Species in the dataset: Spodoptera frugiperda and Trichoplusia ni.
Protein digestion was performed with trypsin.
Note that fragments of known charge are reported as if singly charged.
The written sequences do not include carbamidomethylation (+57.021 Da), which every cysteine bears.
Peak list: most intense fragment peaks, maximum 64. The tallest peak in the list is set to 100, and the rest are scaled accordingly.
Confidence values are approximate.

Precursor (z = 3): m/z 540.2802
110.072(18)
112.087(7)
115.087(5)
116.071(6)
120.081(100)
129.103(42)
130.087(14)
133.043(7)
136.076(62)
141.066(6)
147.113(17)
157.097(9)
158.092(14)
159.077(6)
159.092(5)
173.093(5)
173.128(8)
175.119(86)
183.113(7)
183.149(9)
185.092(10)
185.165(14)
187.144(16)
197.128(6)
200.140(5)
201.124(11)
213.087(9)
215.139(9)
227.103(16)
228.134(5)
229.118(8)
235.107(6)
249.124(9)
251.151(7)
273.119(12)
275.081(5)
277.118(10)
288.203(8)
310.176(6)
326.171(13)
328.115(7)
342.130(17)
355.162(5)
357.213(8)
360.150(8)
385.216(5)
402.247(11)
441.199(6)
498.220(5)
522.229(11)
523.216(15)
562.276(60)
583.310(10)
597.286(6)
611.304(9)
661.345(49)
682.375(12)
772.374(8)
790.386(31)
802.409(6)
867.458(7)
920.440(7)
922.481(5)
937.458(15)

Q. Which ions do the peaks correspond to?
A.
  175.119 y1 +R
  288.203 y2 +L
  402.247 y3 +N
  562.276 y4 +C
  661.345 y5 +V
  790.386 y6 +E
  937.458 y7 +F
  357.213 b3 +LKD
  583.310 b5 +PE
  682.375 b6 +V
  158.092 y1-NH3
  385.216 y3-NH3
  772.374 y6-H2O
  920.440 y7-NH3
  185.092 DP-CO internal
  200.140 NL-CO internal
  201.124 EV-CO internal
  213.087 DP internal
  227.103 PE internal
  228.134 NL internal
  229.118 EV internal
  249.124 FE-CO internal
  275.081 CN internal
  277.118 FE internal
  326.171 PEV internal
  342.130 DPE internal
  441.199 DPEV internal
  112.087 imm R-NH3
  120.081 imm F
  133.043 imm C(cam)

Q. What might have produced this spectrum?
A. LKDPEVFEVCNLR
Assignment confidence: confident

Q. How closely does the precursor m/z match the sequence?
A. Error in ppm: +0.2 (calculated m/z 540.2801).

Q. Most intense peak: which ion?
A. At m/z 120.081 the ion is imm F, which denotes the immonium ion of phenylalanine.

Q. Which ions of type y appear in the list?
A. y1, y2, y3, y4, y5, y6 and y7.